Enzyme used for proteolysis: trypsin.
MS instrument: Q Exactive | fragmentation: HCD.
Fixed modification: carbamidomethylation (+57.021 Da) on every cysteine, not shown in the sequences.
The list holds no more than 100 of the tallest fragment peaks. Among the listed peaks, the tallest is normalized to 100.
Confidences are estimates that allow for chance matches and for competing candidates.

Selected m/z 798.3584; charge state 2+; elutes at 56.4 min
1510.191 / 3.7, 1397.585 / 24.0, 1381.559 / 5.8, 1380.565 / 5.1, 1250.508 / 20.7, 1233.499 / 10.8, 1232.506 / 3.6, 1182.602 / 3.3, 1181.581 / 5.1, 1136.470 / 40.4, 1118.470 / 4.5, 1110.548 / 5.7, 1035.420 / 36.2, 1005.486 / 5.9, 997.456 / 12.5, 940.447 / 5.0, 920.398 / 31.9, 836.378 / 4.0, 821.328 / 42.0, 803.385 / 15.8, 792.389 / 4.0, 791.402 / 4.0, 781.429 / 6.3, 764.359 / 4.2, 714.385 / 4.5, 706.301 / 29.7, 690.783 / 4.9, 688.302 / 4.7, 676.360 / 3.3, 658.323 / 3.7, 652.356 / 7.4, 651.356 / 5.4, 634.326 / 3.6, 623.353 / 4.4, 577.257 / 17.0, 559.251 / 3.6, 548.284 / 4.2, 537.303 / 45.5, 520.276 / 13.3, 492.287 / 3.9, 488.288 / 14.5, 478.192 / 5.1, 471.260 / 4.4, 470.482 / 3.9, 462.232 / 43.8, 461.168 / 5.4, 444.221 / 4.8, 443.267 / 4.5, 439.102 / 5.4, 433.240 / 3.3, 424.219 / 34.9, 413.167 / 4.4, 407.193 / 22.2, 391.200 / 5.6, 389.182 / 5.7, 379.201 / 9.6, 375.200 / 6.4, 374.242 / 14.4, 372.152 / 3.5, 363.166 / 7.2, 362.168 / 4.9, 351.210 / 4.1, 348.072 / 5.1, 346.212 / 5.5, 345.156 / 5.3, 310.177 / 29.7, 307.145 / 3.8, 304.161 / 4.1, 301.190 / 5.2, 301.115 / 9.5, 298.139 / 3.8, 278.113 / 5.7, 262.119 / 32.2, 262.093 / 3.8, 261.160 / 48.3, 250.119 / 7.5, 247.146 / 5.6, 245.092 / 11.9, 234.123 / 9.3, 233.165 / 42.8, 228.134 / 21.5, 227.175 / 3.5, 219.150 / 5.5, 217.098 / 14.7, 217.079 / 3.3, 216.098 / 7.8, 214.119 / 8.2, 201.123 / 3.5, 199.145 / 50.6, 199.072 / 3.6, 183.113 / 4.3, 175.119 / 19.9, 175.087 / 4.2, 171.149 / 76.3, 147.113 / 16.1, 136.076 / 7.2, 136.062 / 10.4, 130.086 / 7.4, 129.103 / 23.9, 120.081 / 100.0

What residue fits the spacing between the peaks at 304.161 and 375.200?
The peaks are 71.039 apart, matching alanine (A) with residue mass 71.037.

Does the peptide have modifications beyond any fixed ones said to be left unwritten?
No, there is none to report.

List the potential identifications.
{"VVFNTDVDEDSAER": 0.90}

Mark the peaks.
imm. F: 120.081
a2: 171.149
y1: 175.119
b2: 199.145
NT internal: 216.098
VF-CO internal: 219.150
FN-CO internal: 234.123
VF internal: 247.146
FN internal: 262.119
y2: 304.161
FNT-H2O internal: 345.156
b3: 346.212
FNT internal: 363.166
y3: 375.200
y4-H2O: 444.221
y4: 462.232
FNTD internal: 478.192
y5-H2O: 559.251
y5: 577.257
b6-H2O: 658.323
y12-NH3²⁺: 690.783
y6: 706.301
y7: 821.328
y8: 920.398
y9: 1035.420
y10-H2O: 1118.470
y10: 1136.470
y11-H2O: 1232.506
y11-NH3: 1233.499
y11: 1250.508
y12-NH3: 1380.565
y12-NH3 isotope: 1381.559
y12: 1397.585

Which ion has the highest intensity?
You are looking at imm. F at m/z 120.081, which corresponds to the immonium ion of phenylalanine.

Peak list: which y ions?
y1, y2, y3, y4, y5, y6, y7, y8, y9, y10, y11 and y12.